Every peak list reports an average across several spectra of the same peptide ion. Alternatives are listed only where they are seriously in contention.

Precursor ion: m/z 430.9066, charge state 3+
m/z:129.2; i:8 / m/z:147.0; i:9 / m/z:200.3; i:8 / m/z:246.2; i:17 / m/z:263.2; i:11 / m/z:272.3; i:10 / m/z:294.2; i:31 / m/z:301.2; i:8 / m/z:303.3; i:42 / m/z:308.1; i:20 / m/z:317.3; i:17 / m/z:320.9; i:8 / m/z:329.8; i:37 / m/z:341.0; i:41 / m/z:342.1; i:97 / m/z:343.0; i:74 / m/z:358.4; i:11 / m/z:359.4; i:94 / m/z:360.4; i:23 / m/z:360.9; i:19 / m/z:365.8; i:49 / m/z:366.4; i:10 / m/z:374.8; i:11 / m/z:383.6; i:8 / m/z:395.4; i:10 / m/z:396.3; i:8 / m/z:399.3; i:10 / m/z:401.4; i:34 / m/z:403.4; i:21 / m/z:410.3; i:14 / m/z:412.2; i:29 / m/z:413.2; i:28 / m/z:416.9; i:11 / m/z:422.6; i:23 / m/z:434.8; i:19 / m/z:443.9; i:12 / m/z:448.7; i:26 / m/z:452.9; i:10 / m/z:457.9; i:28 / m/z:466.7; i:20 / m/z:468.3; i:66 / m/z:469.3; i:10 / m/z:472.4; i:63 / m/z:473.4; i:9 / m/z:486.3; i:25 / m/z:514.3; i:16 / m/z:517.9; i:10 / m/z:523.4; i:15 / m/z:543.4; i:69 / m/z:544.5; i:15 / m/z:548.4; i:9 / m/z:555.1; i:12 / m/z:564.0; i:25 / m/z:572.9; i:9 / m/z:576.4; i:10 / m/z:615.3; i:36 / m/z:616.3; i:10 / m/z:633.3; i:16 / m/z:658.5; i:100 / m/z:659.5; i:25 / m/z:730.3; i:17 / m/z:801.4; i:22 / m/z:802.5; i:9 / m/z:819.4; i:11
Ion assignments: 246.2 is y2; 359.4 is y3; 472.4 is y4; 543.4 is y5; 272.3 is y5++; 658.5 is y6; 329.8 is y6++; 403.4 is y7++; 486.3 is b4; 633.3 is b5; 317.3 is b5++; 374.8 is b6++; 819.4 is b7; 410.3 is b7++; 466.7 is b8++; 523.4 is b9++; 129.2 is y1-H2O; 468.3 is b4-H2O; 615.3 is b5-H2O; 365.8 is b6-H2O++; 801.4 is b7-H2O; 401.4 is b7-H2O++; 457.9 is b8-H2O++; 564.0 is b10-H2O++; 360.4 is y3 isotope; 473.4 is y4 isotope; 544.5 is y5 isotope; 616.3 is b5-H2O isotope; 659.5 is y6 isotope; 802.5 is b7-H2O isotope
Match: EREAFDALIVK
How sure: 99%
Modifications: none
Matched intensity: 57%
Bond coverage: 6 of 10
Source protein: Cytochrome b-c1 complex subunit 7 (qcr7, O74533)
Stretches of unproven order: E1-A4, V10-K11

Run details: The sample was obtained from Schizosaccharomyces pombe. Fragmentation mode: CID. MS2 resolution: low (0.5 m/z tolerance).